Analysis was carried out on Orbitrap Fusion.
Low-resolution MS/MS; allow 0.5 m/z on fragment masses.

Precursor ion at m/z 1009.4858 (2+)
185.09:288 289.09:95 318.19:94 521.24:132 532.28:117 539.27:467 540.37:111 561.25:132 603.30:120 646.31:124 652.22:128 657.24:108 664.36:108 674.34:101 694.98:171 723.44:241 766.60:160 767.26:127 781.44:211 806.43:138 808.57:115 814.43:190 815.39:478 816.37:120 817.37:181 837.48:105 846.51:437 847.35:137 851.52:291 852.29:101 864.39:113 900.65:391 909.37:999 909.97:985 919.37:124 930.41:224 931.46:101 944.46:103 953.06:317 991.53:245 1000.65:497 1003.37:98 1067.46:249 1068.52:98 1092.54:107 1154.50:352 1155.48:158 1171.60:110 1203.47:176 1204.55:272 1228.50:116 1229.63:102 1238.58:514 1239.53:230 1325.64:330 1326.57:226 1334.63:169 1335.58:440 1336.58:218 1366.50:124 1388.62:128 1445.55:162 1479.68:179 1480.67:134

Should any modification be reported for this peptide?
Yes, the following: a heavy SILAC label on R18.

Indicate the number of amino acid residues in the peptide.
The peptide is 18 residues long.

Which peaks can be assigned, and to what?
m/z 185.09: y1
m/z 521.24: y4-H2O
m/z 539.27: y4
m/z 540.37: y4 iso1
m/z 646.31: y10(2+)
m/z 652.22: y5
m/z 694.98: y11(2+)
m/z 723.44: y12(2+)
m/z 815.39: y6
m/z 816.37: y6 iso1
m/z 817.37: y14(2+)
m/z 864.39: b9
m/z 909.37: y16(2+)
m/z 930.41: y7
m/z 931.46: y7 iso1
m/z 953.06: y17(2+)
m/z 1000.65: p-H2O(2+)
m/z 1067.46: y8
m/z 1068.52: y8 iso1
m/z 1154.50: y9
m/z 1155.48: y9 iso1
m/z 1203.47: b12
m/z 1366.50: b13
m/z 1388.62: y11
m/z 1445.55: y12
m/z 1479.68: b14
m/z 1480.67: b14 iso1

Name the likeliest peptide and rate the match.
LSPSTSGPHSHDYLPQER[+10.0083] (near certain)

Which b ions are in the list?
b9, b12, b13 and b14.

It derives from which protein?
Helicase MOV-10 (MOV10, Q9HCE1), residues 968 to 985.

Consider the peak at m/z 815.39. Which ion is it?
m/z 815.39 is assigned as y6, that is, the last 6 residues (YLPQER), charge 1+.